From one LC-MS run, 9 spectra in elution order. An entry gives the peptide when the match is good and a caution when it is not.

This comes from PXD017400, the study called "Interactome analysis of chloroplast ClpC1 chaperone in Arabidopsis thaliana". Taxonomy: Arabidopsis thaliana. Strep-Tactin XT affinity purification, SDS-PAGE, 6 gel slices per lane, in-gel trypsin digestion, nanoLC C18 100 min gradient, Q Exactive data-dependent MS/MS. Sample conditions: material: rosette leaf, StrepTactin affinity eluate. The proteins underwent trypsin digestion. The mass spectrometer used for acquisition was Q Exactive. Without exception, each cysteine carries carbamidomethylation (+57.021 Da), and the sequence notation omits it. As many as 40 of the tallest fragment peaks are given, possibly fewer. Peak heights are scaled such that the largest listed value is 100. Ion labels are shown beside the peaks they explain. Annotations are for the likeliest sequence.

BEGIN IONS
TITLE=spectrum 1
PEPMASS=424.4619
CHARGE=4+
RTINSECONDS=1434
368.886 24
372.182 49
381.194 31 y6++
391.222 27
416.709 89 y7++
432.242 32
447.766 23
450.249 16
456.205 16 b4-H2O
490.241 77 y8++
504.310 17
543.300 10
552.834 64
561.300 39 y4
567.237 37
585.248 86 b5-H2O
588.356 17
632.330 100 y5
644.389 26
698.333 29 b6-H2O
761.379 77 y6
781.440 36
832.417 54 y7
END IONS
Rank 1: ESEKELFAEAEKER, 90%
Observed mass: 1693.818 Da
Order not shown by the fragments: E1-L6, E11-R14

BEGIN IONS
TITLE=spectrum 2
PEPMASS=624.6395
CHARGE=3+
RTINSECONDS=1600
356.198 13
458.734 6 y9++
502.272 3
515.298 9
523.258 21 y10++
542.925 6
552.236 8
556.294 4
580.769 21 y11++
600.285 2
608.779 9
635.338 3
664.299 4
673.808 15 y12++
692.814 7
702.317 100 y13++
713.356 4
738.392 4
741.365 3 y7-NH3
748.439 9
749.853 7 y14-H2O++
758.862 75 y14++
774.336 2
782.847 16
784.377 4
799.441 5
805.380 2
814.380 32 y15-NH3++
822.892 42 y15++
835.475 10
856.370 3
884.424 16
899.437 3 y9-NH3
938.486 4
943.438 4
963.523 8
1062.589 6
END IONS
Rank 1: NLQIGWDESAAGDRPSR, 99%
Observed mass: 1870.897 Da
Order not shown by the fragments: N1-L2, S9-R17

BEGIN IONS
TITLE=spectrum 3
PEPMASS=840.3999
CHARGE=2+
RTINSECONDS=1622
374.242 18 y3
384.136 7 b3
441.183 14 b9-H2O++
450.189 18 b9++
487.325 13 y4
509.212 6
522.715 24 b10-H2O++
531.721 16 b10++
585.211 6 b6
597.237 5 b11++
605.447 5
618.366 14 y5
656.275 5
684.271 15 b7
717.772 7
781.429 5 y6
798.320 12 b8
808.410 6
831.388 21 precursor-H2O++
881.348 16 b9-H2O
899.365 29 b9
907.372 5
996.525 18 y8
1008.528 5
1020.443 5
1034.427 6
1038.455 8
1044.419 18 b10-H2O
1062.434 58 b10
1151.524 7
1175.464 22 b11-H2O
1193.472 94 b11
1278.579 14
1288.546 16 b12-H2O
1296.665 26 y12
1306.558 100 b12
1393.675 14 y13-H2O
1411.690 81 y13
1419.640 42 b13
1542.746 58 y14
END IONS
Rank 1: HMDGSGVNTYMLINK, 99%
Observed mass: 1678.785 Da
Order not shown by the fragments: G4-G6, N14-K15

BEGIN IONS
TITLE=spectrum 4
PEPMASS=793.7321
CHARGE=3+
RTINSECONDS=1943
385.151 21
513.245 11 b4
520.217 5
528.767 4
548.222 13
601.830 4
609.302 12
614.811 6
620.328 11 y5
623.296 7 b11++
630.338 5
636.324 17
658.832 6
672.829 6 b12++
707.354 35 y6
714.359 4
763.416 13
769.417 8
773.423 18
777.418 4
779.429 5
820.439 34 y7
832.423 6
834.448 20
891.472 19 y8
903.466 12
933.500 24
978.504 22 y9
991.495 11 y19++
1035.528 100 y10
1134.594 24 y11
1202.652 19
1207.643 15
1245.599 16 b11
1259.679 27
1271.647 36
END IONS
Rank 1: FLHDPSKDTGFVGSALSSNMIR, 90%
Observed mass: 2378.174 Da
Order not shown by the fragments: F1-H3, P5-F11, S18-R22

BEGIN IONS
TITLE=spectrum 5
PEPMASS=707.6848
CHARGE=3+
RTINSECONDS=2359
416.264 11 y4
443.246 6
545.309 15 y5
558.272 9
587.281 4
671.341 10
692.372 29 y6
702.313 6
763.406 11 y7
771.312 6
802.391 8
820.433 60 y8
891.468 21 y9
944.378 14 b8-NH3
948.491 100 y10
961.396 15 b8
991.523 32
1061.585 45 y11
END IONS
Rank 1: NTLEDECVVLGAGAFEVAAR, 60%; else NTIEDECVVLGAGAFEVAAR, 30%
Observed mass: 2120.033 Da

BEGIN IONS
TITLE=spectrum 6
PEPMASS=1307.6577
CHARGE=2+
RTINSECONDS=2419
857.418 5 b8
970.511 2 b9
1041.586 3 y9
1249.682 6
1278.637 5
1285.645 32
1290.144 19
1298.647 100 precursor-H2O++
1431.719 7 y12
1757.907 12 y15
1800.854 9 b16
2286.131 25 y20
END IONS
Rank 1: GRDTLGQEINVTCEVQQLLGNNR, 90%
Protein: ATP synthase subunit beta, chloroplastic (atpB, P19366)
Species: Arabidopsis thaliana
Observed mass: 2613.301 Da
Order not shown by the fragments: G1-D3, T4-E8, N10-V11, T12-E14, V15-Q16, Q17-R23

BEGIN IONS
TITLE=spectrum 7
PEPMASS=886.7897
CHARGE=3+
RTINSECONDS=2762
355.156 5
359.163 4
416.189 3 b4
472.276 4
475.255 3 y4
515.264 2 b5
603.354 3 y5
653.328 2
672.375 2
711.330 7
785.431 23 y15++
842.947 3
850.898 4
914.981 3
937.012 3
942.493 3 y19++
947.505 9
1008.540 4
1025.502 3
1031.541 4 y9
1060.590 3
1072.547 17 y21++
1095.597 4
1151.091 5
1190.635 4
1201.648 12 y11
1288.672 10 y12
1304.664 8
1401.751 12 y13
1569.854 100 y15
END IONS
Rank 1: NLMGVMEGGSIPALSGLEDALKAEQK, 90%
Observed mass: 2657.347 Da
Order not shown by the fragments: N1-G4, M6-E7, G8-I11, P12-A13, G16-L17, E18-L21, A23-K26

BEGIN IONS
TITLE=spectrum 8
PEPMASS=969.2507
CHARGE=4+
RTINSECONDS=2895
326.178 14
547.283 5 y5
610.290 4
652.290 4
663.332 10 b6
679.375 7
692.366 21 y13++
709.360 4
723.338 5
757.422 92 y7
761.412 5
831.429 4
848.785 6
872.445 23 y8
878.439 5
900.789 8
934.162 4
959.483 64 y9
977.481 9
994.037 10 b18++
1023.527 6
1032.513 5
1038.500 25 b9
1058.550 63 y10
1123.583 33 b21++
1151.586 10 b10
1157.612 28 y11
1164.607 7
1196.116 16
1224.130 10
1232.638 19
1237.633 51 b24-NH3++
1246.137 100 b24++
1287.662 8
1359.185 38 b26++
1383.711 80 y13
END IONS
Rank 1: [-17.0265]-QFGIPHLFDLPIRPTLSASGDSGTPEVVSDPLSDVAR, 90%
Protein: Fe-S cluster assembly factor HCF101, chloroplastic (HCF101, Q6STH5)
Species: Arabidopsis thaliana
Observed mass: 3872.974 Da
Order not shown by the fragments: Q1-H6, L7-D9, P11-A18, S19-D21, S22-T24, P25-E26, P31-L32, S33-R37

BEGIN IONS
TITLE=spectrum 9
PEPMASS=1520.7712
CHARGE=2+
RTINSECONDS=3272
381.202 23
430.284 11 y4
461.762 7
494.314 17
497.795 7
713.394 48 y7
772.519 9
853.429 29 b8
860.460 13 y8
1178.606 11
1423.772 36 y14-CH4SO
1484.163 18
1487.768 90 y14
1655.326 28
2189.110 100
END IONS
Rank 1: [-17.0265]-QVVALCQAPFLLDDPNVGM[+15.9949]LFPADAIAR, 60%; else other, 40%
Observed mass: 3039.528 Da